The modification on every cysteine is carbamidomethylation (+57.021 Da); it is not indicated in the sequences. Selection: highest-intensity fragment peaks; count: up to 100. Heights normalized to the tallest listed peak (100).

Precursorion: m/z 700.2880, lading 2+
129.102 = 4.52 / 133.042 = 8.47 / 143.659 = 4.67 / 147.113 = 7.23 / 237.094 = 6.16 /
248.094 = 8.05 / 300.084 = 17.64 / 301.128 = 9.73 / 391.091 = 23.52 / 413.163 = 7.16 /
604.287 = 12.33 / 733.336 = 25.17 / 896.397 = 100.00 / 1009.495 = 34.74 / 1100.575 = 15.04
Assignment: DDCLYENEDVK - very high
Formula: C57H86N14O25S
Error: +0.4 ppm
Bond coverage: 5 of 10
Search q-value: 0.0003
Protein: Cytochrome b-c1 complex subunit 7 (UQCR-14, Q9VXI6)
Position in protein: 34-44
Species: Drosophila melanogaster
Measured neutral mass: 1398.561 Da
Stretches of unproven order: D1-C3, N7-V10
Labelled peaks:
y7+: 896.397
y6+: 733.336
b3+: 391.091
y5+: 604.287
immonium C(cam): 133.042
y1+: 147.113
y1-H2O+: 129.102

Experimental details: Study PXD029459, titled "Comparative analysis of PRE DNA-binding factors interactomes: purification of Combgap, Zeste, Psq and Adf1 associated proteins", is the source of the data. The sample was sourced from Drosophila melanogaster. Recorded for this sample: strain: S2 cells; material: nuclear extract; extract: immunoprecipitation eluate. enzyme=trypsin. Acquisition instrument: Orbitrap Fusion Lumos.